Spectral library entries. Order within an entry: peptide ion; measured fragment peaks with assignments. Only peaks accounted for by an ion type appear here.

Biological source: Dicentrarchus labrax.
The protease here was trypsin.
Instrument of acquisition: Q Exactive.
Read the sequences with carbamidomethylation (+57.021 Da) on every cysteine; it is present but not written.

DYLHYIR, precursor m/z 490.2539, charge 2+
86.097 86 Imm-L/I
88.040 9 a1
110.072 62 Imm-H
136.076 50 Imm-Y
158.092 7 y1-NH3
175.119 33 y1
251.103 100 a2
251.150 13 int(LH)
273.135 6 int(HY-CO)
279.098 35 b2
288.203 15 y2
294.666 54 y4^2
301.130 9 int(HY)
351.208 13 y5^2
414.214 7 int(YLH)
451.267 51 y3
571.300 7 y4-NH3
588.325 63 y4
701.406 20 y5
Confidence: 99%

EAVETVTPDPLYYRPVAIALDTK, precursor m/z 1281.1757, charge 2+
201.087 29 b2
201.123 10 int(TV)
213.087 15 int(PD)
229.118 14 int(VE)
230.150 6 y2-H2O
231.097 10 int(ET)
248.161 42 y2
282.144 14 b3-H2O
300.156 25 b3
302.171 7 int(TVT)
312.155 29 int(VET-H2O)
330.165 10 int(VET)
363.187 13 y3
401.202 6 a4
411.188 7 b4-H2O
413.200 7 int(VTPD)
429.198 9 b4
431.211 6 int(ETVT)
476.273 9 y4
512.236 35 b5-H2O
530.246 24 b5
547.307 17 y5
611.304 27 b6-H2O
629.312 6 b6
693.373 7 int(PLYYR)
712.350 17 b7-H2O
730.362 12 b7
810.460 10 y14^2
810.962 19 y14^2 iso1
866.436 13 b15^2
927.547 8 y9
1619.913 100 y14
1734.933 7 y15
1831.994 58 y16
1832.998 76 y16 iso1
1933.046 31 y17
2032.106 9 y18
Confidence: 99%

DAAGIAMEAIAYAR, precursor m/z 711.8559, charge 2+
102.055 5 Imm-E
104.053 4 Imm-M
136.076 18 Imm-Y
143.118 11 int(GI-CO)
159.076 19 a2
171.113 11 int(GI)
175.090 4 int(AM-CO)
175.119 17 y1
185.129 4 int(IA)
187.071 33 b2
200.103 6 int(AAG)
203.084 4 int(AM)
229.129 4 y2-NH3
242.149 9 int(AGI)
246.156 6 y2
258.108 19 b3
287.134 5 a4
313.186 6 int(AAGI)
315.130 57 b4
332.127 7 int(AME)
392.193 3 y3-NH3
400.219 14 a5
403.165 4 int(AMEA)
409.219 9 y3
428.213 7 b5
463.229 4 y4-NH3
471.255 6 a6
480.257 20 y4
499.252 4 b6
593.341 14 y5
664.377 28 y6
793.419 27 y7
924.459 45 y8
995.497 100 y9
1108.575 5 y10
1165.605 15 y11
Confidence: 99%

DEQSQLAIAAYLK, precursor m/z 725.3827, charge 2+
101.071 95 Imm-Q
102.055 18 Imm-E
129.102 75 y1-H2O
130.086 36 y1-NH3
136.076 53 Imm-Y
147.113 80 y1
185.128 11 int(LA)
198.087 19 int(QS-H2O)
216.098 35 int(QS)
217.082 78 a2
245.077 76 b2
256.165 20 int(AIA)
260.197 45 y2
306.145 28 int(AAY)
327.202 27 int(AIAA)
355.124 16 b3-H2O
373.136 43 b3
400.218 12 int(SQLA)
419.227 22 int(IAAY)
423.260 40 y3
442.156 14 b4-H2O
460.167 26 b4
494.297 36 y4
565.335 81 y5
603.349 13 y11^2
678.417 52 y6
749.455 100 y7
862.539 68 y8
990.595 17 y9
1077.629 58 y10
Confidence: 99%